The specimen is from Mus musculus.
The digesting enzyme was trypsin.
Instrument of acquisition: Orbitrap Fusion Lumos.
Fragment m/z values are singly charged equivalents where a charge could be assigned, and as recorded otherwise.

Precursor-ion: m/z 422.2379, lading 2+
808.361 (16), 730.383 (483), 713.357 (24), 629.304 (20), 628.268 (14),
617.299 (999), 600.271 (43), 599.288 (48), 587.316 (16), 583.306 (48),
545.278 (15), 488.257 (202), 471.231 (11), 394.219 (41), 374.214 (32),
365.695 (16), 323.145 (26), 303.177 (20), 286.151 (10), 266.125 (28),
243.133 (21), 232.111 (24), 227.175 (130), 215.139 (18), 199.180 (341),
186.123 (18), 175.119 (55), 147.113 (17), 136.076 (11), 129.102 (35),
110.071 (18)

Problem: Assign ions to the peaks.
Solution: {"175.12": "y1 +R", "303.18": "y2 +Q", "374.21": "y3 +A", "488.26": "y4 +N", "617.30": "y5 +E", "730.38": "y6 +L", "365.70": "y6^2+", "227.18": "b2 +IL", "286.15": "y2-17", "471.23": "y4-17", "599.29": "y5-18", "600.27": "y5-17", "713.36": "y6-17", "199.18": "a2", "215.14": "internal LE-28", "243.13": "internal LE"}

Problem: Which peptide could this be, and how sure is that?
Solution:
* ILENAQR (95%)

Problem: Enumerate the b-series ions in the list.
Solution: b2.

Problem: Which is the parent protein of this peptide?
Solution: Signal transducer and activator of transcription 1 (Stat1, P42225), residues 115 to 121 (shared; other genes: 1).

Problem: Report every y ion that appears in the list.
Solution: y1, y2, y3, y4, y5 and y6.